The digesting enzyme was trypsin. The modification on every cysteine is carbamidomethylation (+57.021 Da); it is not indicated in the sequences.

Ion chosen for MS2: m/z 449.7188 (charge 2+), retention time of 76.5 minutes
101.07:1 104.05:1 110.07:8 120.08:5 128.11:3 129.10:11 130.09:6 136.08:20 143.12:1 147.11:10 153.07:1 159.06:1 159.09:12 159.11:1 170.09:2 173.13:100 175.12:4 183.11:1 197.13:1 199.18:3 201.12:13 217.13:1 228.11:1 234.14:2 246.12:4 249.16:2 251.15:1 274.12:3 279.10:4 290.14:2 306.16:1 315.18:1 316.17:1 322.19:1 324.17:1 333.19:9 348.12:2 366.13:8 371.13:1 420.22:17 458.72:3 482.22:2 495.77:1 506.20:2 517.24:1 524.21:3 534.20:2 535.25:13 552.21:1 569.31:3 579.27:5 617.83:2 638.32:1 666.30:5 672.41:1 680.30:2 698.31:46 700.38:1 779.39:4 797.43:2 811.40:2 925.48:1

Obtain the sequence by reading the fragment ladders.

With a charge of 2+, the precursor at m/z 449.7188 amounts to 897.423 Da as a neutral molecule.

y series, read from the C-terminus, starting from water plus a proton (19.018):
y1 147.11: +128.09 = K
y2 333.19: +186.08 = W
y3 420.22: +87.03 = S
y4 535.25: +115.03 = D
y5 698.31: +163.06 = Y
y6 811.40: +113.09 = L/I
Gap between the last y ion and the whole peptide (MH+): 87.03 = S

SLYDSWK, calculated mass 897.423 Da, is the peptide that was matched. The steps do not tell L from I, so the letters chosen there are not shown by the ladders.

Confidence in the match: 0.99
Assignments: [(129.10, "y1-H2O"), (130.09, "y1-NH3"), (136.08, "Imm-Y"), (147.11, "y1"), (159.09, "Imm-W"), (173.13, "a2"), (183.11, "b2-H2O"), (201.12, "b2"), (246.12, "internal-SW-CO"), (274.12, "internal-SW"), (279.10, "internal-YD"), (315.18, "y2-H2O"), (316.17, "y2-NH3"), (333.19, "y2"), (348.12, "internal-YDS-H2O"), (366.13, "internal-YDS"), (420.22, "y3"), (517.24, "y4-H2O"), (535.25, "y4"), (552.21, "internal-YDSW"), (680.30, "y5-H2O"), (698.31, "y5"), (811.40, "y6")]